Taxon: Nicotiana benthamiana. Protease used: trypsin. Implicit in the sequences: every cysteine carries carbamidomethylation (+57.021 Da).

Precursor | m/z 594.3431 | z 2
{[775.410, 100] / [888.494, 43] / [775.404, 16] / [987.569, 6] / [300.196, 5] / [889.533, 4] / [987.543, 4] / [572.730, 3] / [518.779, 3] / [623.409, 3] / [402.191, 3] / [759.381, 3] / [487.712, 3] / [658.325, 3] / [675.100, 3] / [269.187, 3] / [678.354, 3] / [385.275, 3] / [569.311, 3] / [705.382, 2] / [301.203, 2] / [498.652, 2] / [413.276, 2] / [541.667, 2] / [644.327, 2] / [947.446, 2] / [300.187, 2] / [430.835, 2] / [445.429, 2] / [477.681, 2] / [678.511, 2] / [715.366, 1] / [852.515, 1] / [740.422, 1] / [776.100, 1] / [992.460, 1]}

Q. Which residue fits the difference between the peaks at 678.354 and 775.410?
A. It works out to 97.056, which fits proline (P) (residue mass 97.053).

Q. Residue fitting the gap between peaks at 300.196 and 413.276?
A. Subtraction gives 113.080, which matches the residue mass of leucine or isoleucine (L/I) (113.084).

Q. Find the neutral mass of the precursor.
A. The value is 1186.672 Da, the product of (m/z − 1.00728) and 2.

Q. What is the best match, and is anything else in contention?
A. SLVLPIENFR
Confidence in the match: 0.99

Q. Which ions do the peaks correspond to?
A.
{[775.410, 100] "y6" / [888.494, 43] "y7" / [775.404, 16] "none" / [987.569, 6] "y8" / [300.196, 5] "b3" / [889.533, 4] "none" / [987.543, 4] "none" / [572.730, 3] "none" / [518.779, 3] "none" / [623.409, 3] "b6" / [402.191, 3] "none" / [759.381, 3] "none" / [487.712, 3] "none" / [658.325, 3] "none" / [675.100, 3] "none" / [269.187, 3] "none" / [678.354, 3] "y5" / [385.275, 3] "none" / [569.311, 3] "none" / [705.382, 2] "none" / [301.203, 2] "none" / [498.652, 2] "none" / [413.276, 2] "b4" / [541.667, 2] "none" / [644.327, 2] "none" / [947.446, 2] "none" / [300.187, 2] "none" / [430.835, 2] "none" / [445.429, 2] "none" / [477.681, 2] "none" / [678.511, 2] "none" / [715.366, 1] "none" / [852.515, 1] "none" / [740.422, 1] "none" / [776.100, 1] "none" / [992.460, 1] "none"}